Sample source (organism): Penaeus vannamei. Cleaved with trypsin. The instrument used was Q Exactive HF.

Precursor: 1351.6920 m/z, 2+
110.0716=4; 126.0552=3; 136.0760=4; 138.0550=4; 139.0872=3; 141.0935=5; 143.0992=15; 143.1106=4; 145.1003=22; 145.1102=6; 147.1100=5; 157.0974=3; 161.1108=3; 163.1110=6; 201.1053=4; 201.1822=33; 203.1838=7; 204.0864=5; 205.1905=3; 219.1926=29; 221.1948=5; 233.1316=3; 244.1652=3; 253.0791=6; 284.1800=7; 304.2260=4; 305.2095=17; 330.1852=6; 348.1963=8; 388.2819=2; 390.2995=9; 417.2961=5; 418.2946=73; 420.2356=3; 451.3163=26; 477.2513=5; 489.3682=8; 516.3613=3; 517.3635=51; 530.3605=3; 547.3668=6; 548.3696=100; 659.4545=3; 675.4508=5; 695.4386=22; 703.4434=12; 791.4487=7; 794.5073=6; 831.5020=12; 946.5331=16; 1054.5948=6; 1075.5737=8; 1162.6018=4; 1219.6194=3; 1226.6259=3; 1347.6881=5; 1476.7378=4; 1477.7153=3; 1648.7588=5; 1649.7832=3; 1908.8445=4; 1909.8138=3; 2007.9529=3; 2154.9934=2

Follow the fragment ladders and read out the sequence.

The precursor at m/z 1351.6920 with charge 2+ has a neutral mass of 2701.369 Da.

y series, read from the C-terminus, starting from water plus a proton (19.018):
y1 451.3163: +432.2985 = K(+304.21)
y2 548.3696: +97.0533 = P
y3 695.4386: +147.0690 = F
y4 794.5073: +99.0687 = V
y6 1054.5948: +260.0875 = a gap that may be E + M (this step gives no order)
y8 1226.6259: +172.0311 = a gap that may be D + G (this step gives no order)
Last y -> MH+ (whole peptide): 1475.75 = an unassigned stretch

The b-ion series, read from the N-terminus, with a start of 1.007 (one proton):
b1 418.2946: +417.2873 = L/I with the terminal +304.21
b2 517.3635: +99.0689 = V
b3 703.4434: +186.0799 = W
b4 831.5020: +128.0586 = Q
b5 946.5331: +115.0311 = D
b6 1075.5737: +129.0406 = E
b7 1162.6018: +87.0281 = S
b8 1219.6194: +57.0176 = G
b9 1347.6881: +128.0687 = Q
b10 1476.7378: +129.0497 = E
b? 2007.9529: +531.2151 = an unassigned stretch
Difference between MH+ less water and the last b ion: 676.41 = an unassigned stretch

These singly charged ions give only part of the sequence: [iTRAQ8plex]-LVWQDESGQE[172.0311 Da][260.0875 Da]VFPK[iTRAQ8plex]. Read L as L or I.

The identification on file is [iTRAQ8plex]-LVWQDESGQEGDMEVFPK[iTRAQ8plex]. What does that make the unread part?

The gap of 172.0311 is GD, calculated 172.048.
The gap of 260.0875 is ME, calculated 260.083.
Its calculated mass is 2701.352 Da, and the precursor gives 2701.369.

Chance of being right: 90%
Annotation: 451.3163 is y1, 548.3696 is y2, 695.4386 is y3, 794.5073 is y4, 1054.5948 is y6, 1226.6259 is y8, 418.2946 is b1, 517.3635 is b2, 703.4434 is b3, 831.5020 is b4, 946.5331 is b5, 1075.5737 is b6, 1162.6018 is b7, 1219.6194 is b8, 1347.6881 is b9, 1476.7378 is b10, 1648.7588 is b12, 1908.8445 is b14, 2007.9529 is b15, 2154.9934 is b16, 530.3605 is y2-18, 390.2995 is a1, 489.3682 is a2, 675.4508 is a3, 305.2095 is tag ion